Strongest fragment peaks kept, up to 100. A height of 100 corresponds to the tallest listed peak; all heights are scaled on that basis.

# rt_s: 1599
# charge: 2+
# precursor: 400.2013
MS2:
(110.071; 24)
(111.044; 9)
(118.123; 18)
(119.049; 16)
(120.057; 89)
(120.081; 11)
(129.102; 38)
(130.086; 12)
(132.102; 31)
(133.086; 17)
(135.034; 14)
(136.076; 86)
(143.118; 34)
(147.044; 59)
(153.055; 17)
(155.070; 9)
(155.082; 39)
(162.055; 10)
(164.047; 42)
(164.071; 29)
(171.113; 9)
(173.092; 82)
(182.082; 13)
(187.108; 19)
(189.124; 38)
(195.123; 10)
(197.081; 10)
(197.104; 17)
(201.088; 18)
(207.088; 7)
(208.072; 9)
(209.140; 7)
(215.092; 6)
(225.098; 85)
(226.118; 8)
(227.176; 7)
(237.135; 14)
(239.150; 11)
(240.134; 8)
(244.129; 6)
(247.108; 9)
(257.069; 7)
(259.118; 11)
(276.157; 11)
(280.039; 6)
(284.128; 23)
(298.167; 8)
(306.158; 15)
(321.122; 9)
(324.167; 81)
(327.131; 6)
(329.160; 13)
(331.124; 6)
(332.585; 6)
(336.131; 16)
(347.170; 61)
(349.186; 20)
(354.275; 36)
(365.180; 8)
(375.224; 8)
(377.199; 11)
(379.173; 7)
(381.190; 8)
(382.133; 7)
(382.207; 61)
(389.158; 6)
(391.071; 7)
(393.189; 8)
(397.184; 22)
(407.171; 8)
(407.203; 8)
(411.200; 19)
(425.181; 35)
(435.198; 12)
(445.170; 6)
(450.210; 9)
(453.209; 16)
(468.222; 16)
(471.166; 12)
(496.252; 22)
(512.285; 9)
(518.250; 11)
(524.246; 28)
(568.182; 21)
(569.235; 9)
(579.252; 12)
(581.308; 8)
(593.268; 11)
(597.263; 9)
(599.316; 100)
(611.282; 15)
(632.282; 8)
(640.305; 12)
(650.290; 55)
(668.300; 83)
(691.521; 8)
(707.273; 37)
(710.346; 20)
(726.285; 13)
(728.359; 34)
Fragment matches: [(132.102, "y1 +I"), (189.124, "y2 +G"), (276.157, "y3 +S"), (375.224, "y4 +V"), (512.285, "y5 +H"), (599.316, "y6 +S"), (728.359, "y7 +E"), (201.088, "b2 +AE"), (425.181, "b4 +SH"), (524.246, "b5 +V"), (611.282, "b6 +S"), (668.300, "b7 +G"), (171.113, "y2-H2O"), (581.308, "y6-H2O"), (710.346, "y7-H2O"), (407.171, "b4-H2O"), (593.268, "b6-H2O"), (650.290, "b7-H2O"), (173.092, "a2"), (397.184, "a4"), (496.252, "a5"), (640.305, "a7"), (226.118, "VSG-H2O internal"), (244.129, "VSG internal"), (306.158, "SHV-H2O internal"), (324.167, "SHV internal"), (381.190, "HVSG internal"), (411.200, "SHVS internal"), (453.209, "ESHV internal"), (110.071, "immonium H")]
Interpretation: AESHVSGI, secure
Modified residues: none | Formula: C33H54N10O13 | Precursor error: +1.1 ppm | Share of listed intensity explained: 39% | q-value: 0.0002 | From protein: Deoxynucleotidyltransferase terminal-interacting protein 2 (DNTTIP2, Q5QJE6) | Location: 143-150 | Measured neutral mass: 798.388 Da | Residues the ladder does not order: none

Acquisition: Species: Homo sapiens. Take into account that no protease digestion was applied to these peptides. The peptides were measured on Orbitrap Ascend.